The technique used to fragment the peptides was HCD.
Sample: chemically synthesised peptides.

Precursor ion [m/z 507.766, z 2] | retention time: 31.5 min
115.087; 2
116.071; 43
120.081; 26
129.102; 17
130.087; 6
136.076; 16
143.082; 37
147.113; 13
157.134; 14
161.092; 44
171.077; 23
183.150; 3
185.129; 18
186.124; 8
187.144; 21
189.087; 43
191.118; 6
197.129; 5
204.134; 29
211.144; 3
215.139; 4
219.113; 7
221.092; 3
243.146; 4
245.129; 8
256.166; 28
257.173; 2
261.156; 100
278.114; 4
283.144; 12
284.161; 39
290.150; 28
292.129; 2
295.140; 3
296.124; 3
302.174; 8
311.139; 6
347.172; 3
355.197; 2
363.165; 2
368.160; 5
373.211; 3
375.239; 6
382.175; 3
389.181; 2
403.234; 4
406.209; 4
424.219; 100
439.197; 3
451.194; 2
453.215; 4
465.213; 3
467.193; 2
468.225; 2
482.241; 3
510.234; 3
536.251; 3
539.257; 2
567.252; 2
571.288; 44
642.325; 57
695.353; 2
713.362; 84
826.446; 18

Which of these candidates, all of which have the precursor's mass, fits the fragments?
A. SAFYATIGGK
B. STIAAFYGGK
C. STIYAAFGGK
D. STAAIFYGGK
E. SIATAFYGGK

B fits best.

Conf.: confident
Assignments: int AA-CO (115.087) | Imm-F (120.081) | y1-H2O (129.102) | y1-NH3 (130.087) | Imm-Y (136.076) | int AA (143.082) | y1 (147.113) | int IA-CO (157.134) | a2 (161.092) | b2-H2O (171.077) | int IA (185.129) | y2-H2O (186.124) | int TI-CO (187.144) | b2 (189.087) | int AF-CO (191.118) | int TI-H2O (197.129) | y2 (204.134) | int TI (215.139) | int AF (219.113) | int YG (221.092) | y3-H2O (243.146) | int IAA (256.166) | y3 (261.156) | int YGG (278.114) | int FY-CO (283.144) | b3-H2O (284.161) | int AAF (290.150) | b3 (302.174) | int FY (311.139) | b4-H2O (355.197) | int FYG (368.160) | b4 (373.211) | int AFY (382.175) | int IAAF (403.234) | y4-H2O (406.209) | y4 (424.219) | int AFYG (439.197) | int AAFY (453.215) | y5 (571.288) | y6 (642.325) | y7 (713.362) | y8 (826.446)